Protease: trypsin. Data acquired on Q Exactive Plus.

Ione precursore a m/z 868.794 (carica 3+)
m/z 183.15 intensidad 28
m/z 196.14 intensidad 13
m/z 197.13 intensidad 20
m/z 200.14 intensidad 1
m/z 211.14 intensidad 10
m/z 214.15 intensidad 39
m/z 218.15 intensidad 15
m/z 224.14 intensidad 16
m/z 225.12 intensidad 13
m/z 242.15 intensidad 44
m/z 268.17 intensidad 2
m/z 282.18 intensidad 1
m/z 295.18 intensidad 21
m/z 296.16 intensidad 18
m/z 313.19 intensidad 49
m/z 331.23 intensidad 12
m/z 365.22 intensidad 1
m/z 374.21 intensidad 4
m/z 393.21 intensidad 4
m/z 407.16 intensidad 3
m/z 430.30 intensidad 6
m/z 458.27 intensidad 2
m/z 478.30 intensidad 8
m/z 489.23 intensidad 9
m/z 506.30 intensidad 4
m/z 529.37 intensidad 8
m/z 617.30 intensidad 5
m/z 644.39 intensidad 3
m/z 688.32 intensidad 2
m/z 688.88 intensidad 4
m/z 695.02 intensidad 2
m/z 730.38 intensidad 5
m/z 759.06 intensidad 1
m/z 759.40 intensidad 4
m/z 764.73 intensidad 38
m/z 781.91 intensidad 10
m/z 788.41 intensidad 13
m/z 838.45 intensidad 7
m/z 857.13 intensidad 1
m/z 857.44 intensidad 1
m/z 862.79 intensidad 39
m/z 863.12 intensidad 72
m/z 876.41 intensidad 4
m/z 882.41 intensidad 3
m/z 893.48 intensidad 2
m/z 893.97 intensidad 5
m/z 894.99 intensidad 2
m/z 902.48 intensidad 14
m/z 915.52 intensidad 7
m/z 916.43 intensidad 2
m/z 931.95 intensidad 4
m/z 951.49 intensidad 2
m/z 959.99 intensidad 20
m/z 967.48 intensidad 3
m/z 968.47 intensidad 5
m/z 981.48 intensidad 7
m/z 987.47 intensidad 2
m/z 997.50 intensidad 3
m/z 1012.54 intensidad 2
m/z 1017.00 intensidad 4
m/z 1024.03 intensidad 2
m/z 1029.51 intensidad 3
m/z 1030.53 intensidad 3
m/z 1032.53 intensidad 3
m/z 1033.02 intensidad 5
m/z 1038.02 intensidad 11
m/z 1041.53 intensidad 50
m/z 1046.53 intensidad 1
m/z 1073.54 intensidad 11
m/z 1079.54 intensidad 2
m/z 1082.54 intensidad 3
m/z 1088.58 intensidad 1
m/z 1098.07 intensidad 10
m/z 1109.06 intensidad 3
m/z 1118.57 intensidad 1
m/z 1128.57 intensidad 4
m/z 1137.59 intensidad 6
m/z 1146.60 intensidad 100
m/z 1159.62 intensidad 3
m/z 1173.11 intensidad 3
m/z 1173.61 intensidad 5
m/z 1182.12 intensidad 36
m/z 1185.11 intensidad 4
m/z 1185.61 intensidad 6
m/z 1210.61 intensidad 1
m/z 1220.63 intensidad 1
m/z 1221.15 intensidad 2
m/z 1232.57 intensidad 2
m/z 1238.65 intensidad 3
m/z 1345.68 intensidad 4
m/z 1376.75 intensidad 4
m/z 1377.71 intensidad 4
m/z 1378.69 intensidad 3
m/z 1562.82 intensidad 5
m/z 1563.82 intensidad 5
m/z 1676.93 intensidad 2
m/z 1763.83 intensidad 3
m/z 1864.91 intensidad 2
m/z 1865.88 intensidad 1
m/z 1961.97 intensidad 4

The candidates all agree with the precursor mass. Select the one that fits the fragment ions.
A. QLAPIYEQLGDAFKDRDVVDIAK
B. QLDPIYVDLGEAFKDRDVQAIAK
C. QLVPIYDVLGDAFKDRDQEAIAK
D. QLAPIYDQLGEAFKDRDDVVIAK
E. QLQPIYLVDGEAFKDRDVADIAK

The answer is D, QLAPIYDQLGEAFKDRDDVVIAK. Totals of matched b and y ions: 17 for A, 8 for B, 7 for C, 21 for D and 6 for E.

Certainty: 0.99
Peak labels: 1146.60 (y20^2); 863.12 (parent-NH3^3); 1041.53 (y18^2); 313.19 (b3); 242.15 (b2); 862.79 (parent-H2O^3); 214.15 (a2); 764.73 (y20^3); 1182.12 (y21^2); 183.15 (internal PI-CO); 295.18 (b3-H2O); 959.99 (y17^2); 296.16 (b3-NH3); 224.14 (b2-H2O); 218.15 (y2); 902.48 (y16^2); 225.12 (b2-NH3); 788.41 (y21^3); 331.23 (y3); 1098.07 (y19^2); 781.91 (y14^2); 211.14 (internal PI); 489.23 (internal PIYD); 529.37 (y5); 838.45 (y15^2); 915.52 (y8); 1185.61 (b21-NH3^2); 430.30 (y4); 1173.61 (y21-NH3^2); 1563.82 (y14 isotope); 1033.02 (y18-NH3^2); 893.97 (y16-NH3^2); 617.30 (internal PIYDQ); 1562.82 (y14); 730.38 (internal PIYDQL); 1128.57 (b20-H2O^2); 374.21 (internal PIY); 393.21 (b4-NH3); 1376.75 (y12); 1185.11 (b21-H2O^2); 688.88 (y12^2); 1173.11 (y21-H2O^2); 1082.54 (b10-NH3); 644.39 (y6); 407.16 (internal YDQ); 1032.53 (y18-H2O^2); 1238.65 (y22^2); 1029.51 (b18-H2O^2); 1012.54 (y9-H2O); 458.27 (y8^2); 951.49 (y17-NH3^2); 1079.54 (b19-NH3^2); 893.48 (y16-H2O^2); 1210.61 (b11-H2O); 282.18 (internal LAP); 1220.63 (b22-H2O^2); 200.14 (y2-H2O)